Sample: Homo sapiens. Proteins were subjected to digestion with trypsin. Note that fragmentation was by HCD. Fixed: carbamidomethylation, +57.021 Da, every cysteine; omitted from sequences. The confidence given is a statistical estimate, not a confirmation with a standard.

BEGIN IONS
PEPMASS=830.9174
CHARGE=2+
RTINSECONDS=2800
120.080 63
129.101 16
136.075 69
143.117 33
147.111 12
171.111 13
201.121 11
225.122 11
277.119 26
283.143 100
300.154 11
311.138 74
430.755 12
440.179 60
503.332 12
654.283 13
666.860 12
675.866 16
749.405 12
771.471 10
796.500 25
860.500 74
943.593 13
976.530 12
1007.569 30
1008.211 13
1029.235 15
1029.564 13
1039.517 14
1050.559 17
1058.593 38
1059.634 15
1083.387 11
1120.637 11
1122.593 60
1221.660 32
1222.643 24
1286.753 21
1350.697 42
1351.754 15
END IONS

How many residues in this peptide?
It has 13 residues.

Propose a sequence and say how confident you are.
YFEVDFPM(+15.99)IVTRK
Probability: 0.99
Close rivals: n/a

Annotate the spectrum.
- F immonium, 120.080
- y1-H2O, 129.101
- Y immonium, 136.075
- y1, 147.111
- VT internal, 201.121
- FE internal, 277.119
- a2, 283.143
- b2, 311.138
- y7(2+), 430.755
- b3, 440.179
- y4, 503.332
- b5, 654.283
- y11-H2O(2+), 666.860
- y11(2+), 675.866
- y12(2+), 749.405
- y7-CH4SO, 796.500
- y7, 860.500
- y8, 1007.569
- y9-CH4SO, 1058.593
- y9, 1122.593
- y10, 1221.660
- y11, 1350.697

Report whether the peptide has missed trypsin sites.
1 (after R12).